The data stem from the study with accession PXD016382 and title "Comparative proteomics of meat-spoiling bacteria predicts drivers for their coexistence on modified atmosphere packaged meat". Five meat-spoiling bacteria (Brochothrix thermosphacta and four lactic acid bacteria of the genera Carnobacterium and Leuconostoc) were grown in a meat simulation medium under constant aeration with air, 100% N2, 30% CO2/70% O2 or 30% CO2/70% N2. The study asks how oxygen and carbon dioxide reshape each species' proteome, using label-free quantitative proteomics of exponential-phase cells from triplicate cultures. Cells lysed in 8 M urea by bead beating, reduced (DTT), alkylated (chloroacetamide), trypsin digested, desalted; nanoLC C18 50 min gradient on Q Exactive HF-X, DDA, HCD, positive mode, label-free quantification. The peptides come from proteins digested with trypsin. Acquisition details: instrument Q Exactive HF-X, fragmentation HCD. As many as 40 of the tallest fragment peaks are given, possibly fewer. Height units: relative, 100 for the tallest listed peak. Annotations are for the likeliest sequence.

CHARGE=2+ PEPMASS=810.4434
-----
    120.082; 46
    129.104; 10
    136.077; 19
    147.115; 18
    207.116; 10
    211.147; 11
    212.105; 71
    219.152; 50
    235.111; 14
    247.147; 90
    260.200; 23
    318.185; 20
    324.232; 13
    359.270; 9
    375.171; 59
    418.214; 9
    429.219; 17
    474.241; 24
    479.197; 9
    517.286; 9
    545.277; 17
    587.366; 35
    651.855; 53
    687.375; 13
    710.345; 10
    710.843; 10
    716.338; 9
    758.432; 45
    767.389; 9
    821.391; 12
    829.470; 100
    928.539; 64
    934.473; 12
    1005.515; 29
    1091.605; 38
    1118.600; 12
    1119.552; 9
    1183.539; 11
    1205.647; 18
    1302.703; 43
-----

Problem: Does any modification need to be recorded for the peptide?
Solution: No.

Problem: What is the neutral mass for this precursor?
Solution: Result 1618.872 Da; calc: (m/z − 1.00728) × 2.

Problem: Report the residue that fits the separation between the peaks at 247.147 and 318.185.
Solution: It works out to 71.038, which fits alanine (A) (residue mass 71.037).

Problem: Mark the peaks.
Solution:
| m/z | ion |
|---|---|
| 120.082 | immonium F |
| 129.104 | y1-H2O |
| 136.077 | immonium Y |
| 147.115 | y1 |
| 212.105 | PN internal |
| 219.152 | a2 |
| 247.147 | b2 |
| 260.200 | y2 |
| 318.185 | b3 |
| 359.270 | y3 |
| 375.171 | PNY internal |
| 474.241 | PNYV internal |
| 545.277 | PNYVA internal |
| 587.366 | y5 |
| 651.855 | y12(2+) |
| 687.375 | y13(2+) |
| 758.432 | y7 |
| 829.470 | y8 |
| 928.539 | y9 |
| 1091.605 | y10 |
| 1205.647 | y11 |
| 1302.703 | y12 |

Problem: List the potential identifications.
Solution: VFAPNYVAGNPMVLK 0.99

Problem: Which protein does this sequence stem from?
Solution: NAD-dependent succinate-semialdehyde dehydrogenase (KII88_02970, A0AB35FXT2, Leuconostoc gelidum), residues 140 to 154; the same sequence is also encoded elsewhere (other genes: 2).

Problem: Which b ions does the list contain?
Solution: b2 and b3.

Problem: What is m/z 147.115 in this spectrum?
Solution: mz=147.115; ion=y1; description=the last residue (K), charge 1+

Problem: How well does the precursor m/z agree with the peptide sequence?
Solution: Using the theoretical m/z of 810.4343, one obtains an error of +11.2 ppm.